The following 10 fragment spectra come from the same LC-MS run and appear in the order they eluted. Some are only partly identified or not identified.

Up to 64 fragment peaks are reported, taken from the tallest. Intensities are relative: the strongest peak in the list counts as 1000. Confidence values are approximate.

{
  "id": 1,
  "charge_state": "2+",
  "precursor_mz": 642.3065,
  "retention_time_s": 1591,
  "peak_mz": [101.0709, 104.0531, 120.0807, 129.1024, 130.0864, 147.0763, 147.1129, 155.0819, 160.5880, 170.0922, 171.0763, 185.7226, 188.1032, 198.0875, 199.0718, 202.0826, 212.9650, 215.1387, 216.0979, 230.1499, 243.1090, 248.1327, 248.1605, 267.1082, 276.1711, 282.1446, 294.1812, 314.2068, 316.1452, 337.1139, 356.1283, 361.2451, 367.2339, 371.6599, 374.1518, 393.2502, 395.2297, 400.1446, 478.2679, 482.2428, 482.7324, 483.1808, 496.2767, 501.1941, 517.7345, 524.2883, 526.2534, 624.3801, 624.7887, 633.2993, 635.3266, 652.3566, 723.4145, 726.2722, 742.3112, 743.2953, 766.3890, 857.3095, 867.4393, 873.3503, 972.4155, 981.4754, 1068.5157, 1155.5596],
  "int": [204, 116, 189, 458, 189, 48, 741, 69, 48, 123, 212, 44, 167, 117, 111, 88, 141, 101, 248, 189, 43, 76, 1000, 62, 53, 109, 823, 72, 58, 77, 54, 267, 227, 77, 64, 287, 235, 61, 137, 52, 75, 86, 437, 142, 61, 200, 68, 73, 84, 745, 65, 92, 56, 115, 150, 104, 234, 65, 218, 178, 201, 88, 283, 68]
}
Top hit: QSSNTNQMVFK
Estimated confidence: very high, 99%
Next best: none in contention
Matched intensity: 60%; Cleavages seen: 8 of 10; Peptide ends: one end was not made by the enzyme
Assigned peaks: 101.0709 -> a1 | 104.0531 -> M immonium | 120.0807 -> F immonium | 129.1024 -> y1-H2O | 130.0864 -> y1-NH3 | 147.1129 -> y1 | 188.1032 -> a2 | 198.0875 -> b2-H2O | 199.0718 -> b2-NH3 | 202.0826 -> SN internal | 216.0979 -> b2 | 243.1090 -> NQ internal | 276.1711 -> y2-H2O | 294.1812 -> y2 | 374.1518 -> NQM internal | 393.2502 -> y3 | 400.1446 -> b4-NH3 | 482.2428 -> y8-H2O^2+ | 482.7324 -> y8-NH3^2+ | 501.1941 -> b5-NH3 | 524.2883 -> y4 | 526.2534 -> y9-NH3^2+ | 633.2993 -> p-H2O^2+ | 635.3266 -> y5-NH3 | 742.3112 -> b7-H2O | 743.2953 -> b7-NH3 | 766.3890 -> y6 | 867.4393 -> y7 | 873.3503 -> b8-H2O | 972.4155 -> b9-H2O | 981.4754 -> y8 | 1068.5157 -> y9

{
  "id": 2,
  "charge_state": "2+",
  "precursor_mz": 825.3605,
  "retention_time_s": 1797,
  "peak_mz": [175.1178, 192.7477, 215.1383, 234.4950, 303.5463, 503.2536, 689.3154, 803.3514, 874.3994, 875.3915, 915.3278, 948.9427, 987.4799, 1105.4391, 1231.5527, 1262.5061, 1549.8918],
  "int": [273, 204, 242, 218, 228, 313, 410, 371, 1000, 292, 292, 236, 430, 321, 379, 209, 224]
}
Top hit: GGSESDELANGEVGGDR isolated at M+1
Estimated confidence: high, 90%
Next best: none in contention
Matched intensity: 56%; Cleavages seen: 7 of 16; Organism: Bos taurus
Assigned peaks: 175.1178 -> y1 | 503.2536 -> y5 | 689.3154 -> y7 | 803.3514 -> y8 | 874.3994 -> y9 | 987.4799 -> y10 | 1231.5527 -> y12

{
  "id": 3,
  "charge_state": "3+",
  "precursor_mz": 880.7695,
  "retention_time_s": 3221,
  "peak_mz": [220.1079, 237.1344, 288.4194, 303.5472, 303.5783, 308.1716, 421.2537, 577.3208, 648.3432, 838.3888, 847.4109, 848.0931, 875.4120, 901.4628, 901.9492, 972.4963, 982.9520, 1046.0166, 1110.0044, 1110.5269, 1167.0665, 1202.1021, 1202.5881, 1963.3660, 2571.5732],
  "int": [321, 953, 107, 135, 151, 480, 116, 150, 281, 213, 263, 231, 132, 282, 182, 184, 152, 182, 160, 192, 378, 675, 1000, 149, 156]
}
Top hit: VHAIQC[Propionamide]DVRDPDMVQN[Deamidated]AVSETIK
Estimated confidence: low, 55%
Next best: VHAIQC[Propionamide]DVRDPDMVQ[Deamidated]NAVSETIK - very low, 20%; VHAIQC[Propionamide]DVRDPDMVQNAVSETIK isolated at M+1 - very low, 10%; other - very low, 15%
Organism: Bos taurus
Assigned peaks (best match): 237.1344 -> b2 | 308.1716 -> b3 | 421.2537 -> b4 | 577.3208 -> y5 | 838.3888 -> b7 | 901.9492 -> y16^2+ | 972.4963 -> y9-H2O | 982.9520 -> b17^2+ | 1110.5269 -> y19^2+ | 1167.0665 -> y20^2+ | 1202.5881 -> y21^2+

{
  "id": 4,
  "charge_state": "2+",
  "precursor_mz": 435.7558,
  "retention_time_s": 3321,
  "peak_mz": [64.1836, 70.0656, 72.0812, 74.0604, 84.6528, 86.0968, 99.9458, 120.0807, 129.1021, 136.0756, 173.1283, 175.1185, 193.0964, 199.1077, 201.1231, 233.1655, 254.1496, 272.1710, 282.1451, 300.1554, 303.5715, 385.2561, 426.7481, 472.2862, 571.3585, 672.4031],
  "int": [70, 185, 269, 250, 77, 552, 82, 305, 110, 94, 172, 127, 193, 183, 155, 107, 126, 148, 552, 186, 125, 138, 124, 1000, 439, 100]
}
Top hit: LADVSLPR
Estimated confidence: very high, 99%
Next best: none in contention
Matched intensity: 69%; Cleavages seen: 5 of 7; Organism: Bos taurus; Peptide ends: one end was not made by the enzyme
Assigned peaks: 70.0656 -> P immonium | 72.0812 -> V immonium | 86.0968 -> L/I immonium | 173.1283 -> SL-CO internal | 175.1185 -> y1 | 201.1231 -> SL internal | 272.1710 -> y2 | 282.1451 -> b3-H2O | 300.1554 -> b3 | 385.2561 -> y3 | 426.7481 -> p-H2O^2+ | 472.2862 -> y4 | 571.3585 -> y5

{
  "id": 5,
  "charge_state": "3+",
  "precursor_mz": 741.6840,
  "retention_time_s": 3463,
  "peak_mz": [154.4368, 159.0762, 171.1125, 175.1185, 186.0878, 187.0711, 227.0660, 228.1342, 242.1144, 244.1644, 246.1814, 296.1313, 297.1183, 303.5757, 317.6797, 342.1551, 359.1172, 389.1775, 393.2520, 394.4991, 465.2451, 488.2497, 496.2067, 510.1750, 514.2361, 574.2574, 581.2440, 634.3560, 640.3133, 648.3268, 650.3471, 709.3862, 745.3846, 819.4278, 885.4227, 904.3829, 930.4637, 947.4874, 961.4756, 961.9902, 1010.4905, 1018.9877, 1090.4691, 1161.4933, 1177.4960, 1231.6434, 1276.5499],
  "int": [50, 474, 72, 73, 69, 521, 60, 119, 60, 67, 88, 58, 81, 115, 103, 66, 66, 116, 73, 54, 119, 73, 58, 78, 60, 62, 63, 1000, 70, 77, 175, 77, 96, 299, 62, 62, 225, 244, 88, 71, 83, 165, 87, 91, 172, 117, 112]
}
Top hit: GEDGYGFH[Oxidation]LNAVQGQPGSFVK
Estimated confidence: moderate, 65%
Next best: other - very low, 35%
Assigned peaks: 159.0762 -> a2 | 171.1125 -> AV internal | 186.0878 -> NA internal | 187.0711 -> b2 | 228.1342 -> LN internal | 242.1144 -> PGS internal | 246.1814 -> y2 | 317.6797 -> y6^2+ | 359.1172 -> b4 | 389.1775 -> PGSF internal | 393.2520 -> y3 | 465.2451 -> y9-H2O^2+ | 488.2497 -> PGSFV internal | 634.3560 -> y6 | 745.3846 -> y7-NH3 | 819.4278 -> y8 | 930.4637 -> y9-NH3 | 947.4874 -> y9 | 961.4756 -> y18^2+ | 1010.4905 -> y19-NH3^2+ | 1018.9877 -> y19^2+ | 1177.4960 -> b11 | 1231.6434 -> y12 | 1276.5499 -> b12

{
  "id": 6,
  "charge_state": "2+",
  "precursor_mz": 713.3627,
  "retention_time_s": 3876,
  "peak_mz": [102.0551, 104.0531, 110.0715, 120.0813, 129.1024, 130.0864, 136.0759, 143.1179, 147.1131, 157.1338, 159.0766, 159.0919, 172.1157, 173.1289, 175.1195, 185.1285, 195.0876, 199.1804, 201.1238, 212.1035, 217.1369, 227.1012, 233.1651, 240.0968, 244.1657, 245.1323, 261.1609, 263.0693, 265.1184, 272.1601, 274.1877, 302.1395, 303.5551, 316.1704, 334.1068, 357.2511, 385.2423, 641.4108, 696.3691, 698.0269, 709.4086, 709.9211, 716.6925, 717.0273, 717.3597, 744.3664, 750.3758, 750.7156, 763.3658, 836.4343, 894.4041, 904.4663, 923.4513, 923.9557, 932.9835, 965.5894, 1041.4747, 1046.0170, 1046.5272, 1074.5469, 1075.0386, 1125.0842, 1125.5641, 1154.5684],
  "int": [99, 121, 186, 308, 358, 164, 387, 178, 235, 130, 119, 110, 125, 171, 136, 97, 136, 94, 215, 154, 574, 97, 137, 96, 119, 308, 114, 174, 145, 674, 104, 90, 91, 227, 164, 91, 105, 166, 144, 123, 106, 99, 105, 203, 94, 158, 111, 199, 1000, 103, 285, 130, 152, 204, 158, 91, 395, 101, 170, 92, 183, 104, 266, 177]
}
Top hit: TGIIFMPGTTQ[Deamidated]MK
Estimated confidence: high, 90%
Next best: none in contention
Matched intensity: 35%; Cleavages seen: 6 of 12; Organism: Bos taurus
Assigned peaks: 104.0531 -> M immonium | 120.0813 -> F immonium | 129.1024 -> y1-H2O | 130.0864 -> y1-NH3 | 147.1131 -> y1 | 159.0766 -> b2 | 244.1657 -> a3 | 272.1601 -> b3 | 357.2511 -> a4 | 385.2423 -> b4 | 763.3658 -> y7 | 894.4041 -> y8 | 1041.4747 -> y9 | 1154.5684 -> y10

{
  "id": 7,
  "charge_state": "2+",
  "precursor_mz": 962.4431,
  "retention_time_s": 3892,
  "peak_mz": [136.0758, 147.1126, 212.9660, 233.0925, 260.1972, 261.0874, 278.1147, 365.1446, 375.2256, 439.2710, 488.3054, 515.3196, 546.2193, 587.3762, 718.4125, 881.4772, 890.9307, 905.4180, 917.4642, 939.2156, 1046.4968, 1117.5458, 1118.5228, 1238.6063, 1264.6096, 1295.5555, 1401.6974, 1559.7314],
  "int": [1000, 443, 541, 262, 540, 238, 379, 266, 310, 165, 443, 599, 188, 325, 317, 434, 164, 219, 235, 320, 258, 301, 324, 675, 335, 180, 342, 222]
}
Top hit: YNSGTYN[Deamidated]NQYMVLDLK
Estimated confidence: low, 45%
Next best: YNSGTYNN[Deamidated]QYMVLDLK - very low, 35%; YNSGTYNNQ[Deamidated]YMVLDLK - very low, 20%
Organism: Bos taurus
Assigned peaks (best match): 136.0758 -> Y immonium | 147.1126 -> y1 | 260.1972 -> y2 | 261.0874 -> b2-NH3 | 278.1147 -> b2 | 365.1446 -> b3 | 375.2256 -> y3 | 488.3054 -> y4 | 587.3762 -> y5 | 718.4125 -> y6 | 881.4772 -> y7 | 1238.6063 -> y10 | 1401.6974 -> y11 | 1559.7314 -> y13

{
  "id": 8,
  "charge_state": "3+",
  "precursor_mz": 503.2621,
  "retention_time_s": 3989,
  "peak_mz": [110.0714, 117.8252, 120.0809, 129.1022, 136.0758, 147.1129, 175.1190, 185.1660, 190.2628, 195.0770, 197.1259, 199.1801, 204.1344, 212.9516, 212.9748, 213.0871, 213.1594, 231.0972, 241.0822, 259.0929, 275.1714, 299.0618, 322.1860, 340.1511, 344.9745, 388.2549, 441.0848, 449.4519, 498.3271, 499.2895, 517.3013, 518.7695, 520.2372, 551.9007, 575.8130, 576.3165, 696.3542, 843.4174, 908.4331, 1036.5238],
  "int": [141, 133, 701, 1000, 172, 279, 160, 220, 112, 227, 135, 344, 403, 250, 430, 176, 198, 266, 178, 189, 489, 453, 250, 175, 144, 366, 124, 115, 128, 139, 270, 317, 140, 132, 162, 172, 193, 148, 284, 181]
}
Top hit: EEVLKDFEELAGK isolated at M+1
Estimated confidence: very high, 99%
Next best: none in contention
Matched intensity: 61%; Cleavages seen: 8 of 12; Organism: Bos taurus
Assigned peaks: 120.0809 -> F immonium | 129.1022 -> y1-H2O | 147.1129 -> y1 | 185.1660 -> VL-CO internal | 204.1344 -> y2 | 213.1594 -> VL internal | 231.0972 -> a2 | 241.0822 -> b2-H2O | 259.0929 -> b2 | 275.1714 -> y3 | 340.1511 -> b3-H2O | 388.2549 -> y4 | 499.2895 -> y5-H2O | 517.3013 -> y5 | 518.7695 -> y9^2+ | 520.2372 -> KDFE internal | 696.3542 -> b6-H2O | 843.4174 -> b7-H2O | 908.4331 -> y8 | 1036.5238 -> y9

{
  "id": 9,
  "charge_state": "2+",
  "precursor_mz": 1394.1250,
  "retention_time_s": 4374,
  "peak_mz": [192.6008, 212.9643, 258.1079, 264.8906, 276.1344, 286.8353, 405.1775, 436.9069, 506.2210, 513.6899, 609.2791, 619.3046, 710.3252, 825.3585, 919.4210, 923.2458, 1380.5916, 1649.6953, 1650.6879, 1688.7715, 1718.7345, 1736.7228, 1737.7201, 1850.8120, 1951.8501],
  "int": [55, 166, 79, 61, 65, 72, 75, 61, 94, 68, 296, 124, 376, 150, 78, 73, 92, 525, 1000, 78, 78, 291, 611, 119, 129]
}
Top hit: ITFQESETLSPGDSFSSFDTPYC[Propionamide]R isolated at M+2
Estimated confidence: high, 90%
Next best: none in contention
Matched intensity: 82%; Cleavages seen: 7 of 23; Organism: Bos taurus
Assigned peaks: 258.1079 -> QE internal | 276.1344 -> FQ internal | 405.1775 -> FQE internal | 506.2210 -> TFQE internal | 609.2791 -> y4 | 619.3046 -> b5 | 710.3252 -> y5 | 825.3585 -> y6 | 919.4210 -> b8-NH3 | 1380.5916 -> y11 | 1649.6953 -> y14 | 1650.6879 -> y14 M+1 | 1718.7345 -> y15-H2O | 1736.7228 -> y15 | 1737.7201 -> y15 M+1

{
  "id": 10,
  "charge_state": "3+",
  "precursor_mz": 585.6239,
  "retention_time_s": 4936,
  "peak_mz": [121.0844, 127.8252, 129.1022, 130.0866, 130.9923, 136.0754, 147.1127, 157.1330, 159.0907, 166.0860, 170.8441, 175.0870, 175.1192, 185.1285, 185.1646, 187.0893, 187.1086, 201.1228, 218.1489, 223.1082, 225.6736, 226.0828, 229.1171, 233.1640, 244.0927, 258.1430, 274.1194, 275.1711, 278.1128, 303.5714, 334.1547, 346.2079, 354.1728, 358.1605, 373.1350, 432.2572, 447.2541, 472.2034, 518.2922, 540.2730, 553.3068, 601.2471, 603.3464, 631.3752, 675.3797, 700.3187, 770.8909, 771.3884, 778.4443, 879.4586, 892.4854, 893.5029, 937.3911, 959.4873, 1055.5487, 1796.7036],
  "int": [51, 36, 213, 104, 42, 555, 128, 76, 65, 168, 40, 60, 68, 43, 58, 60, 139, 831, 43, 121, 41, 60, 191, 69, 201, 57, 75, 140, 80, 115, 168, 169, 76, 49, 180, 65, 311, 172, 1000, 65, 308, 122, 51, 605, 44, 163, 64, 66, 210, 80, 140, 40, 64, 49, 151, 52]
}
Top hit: DIN[Deamidated]QEVYNFLATAGAK
Estimated confidence: low, 60%
Next best: DINQ[Deamidated]EVYNFLATAGAK - very low, 35%
Organism: Bos taurus
Assigned peaks (best match): 129.1022 -> y1-H2O | 130.0866 -> y1-NH3 | 136.0754 -> Y immonium | 147.1127 -> y1 | 157.1330 -> LA-CO internal | 185.1285 -> LA internal | 201.1228 -> a2 | 218.1489 -> y2 | 229.1171 -> b2 | 244.0927 -> N[Deamidated]Q internal | 258.1430 -> y3-NH3 | 275.1711 -> y3 | 278.1128 -> YN internal | 346.2079 -> y4 | 373.1350 -> N[Deamidated]QE internal | 447.2541 -> y5 | 472.2034 -> b4 | 518.2922 -> y6 | 601.2471 -> b5 | 631.3752 -> y7 | 700.3187 -> b6 | 778.4443 -> y8 | 892.4854 -> y9 | 1055.5487 -> y10

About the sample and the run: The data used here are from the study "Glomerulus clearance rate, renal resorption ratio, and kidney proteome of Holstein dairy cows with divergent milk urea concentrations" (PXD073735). The sample comes from Bos taurus. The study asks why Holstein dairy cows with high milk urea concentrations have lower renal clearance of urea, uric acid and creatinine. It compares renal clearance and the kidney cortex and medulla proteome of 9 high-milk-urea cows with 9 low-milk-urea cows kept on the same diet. Recorded for this sample: strain: German Holstein; material: kidney cortex and medulla; medium: total mixed ration, 15% crude protein. Protease: trypsin. The data come from Q Exactive HF.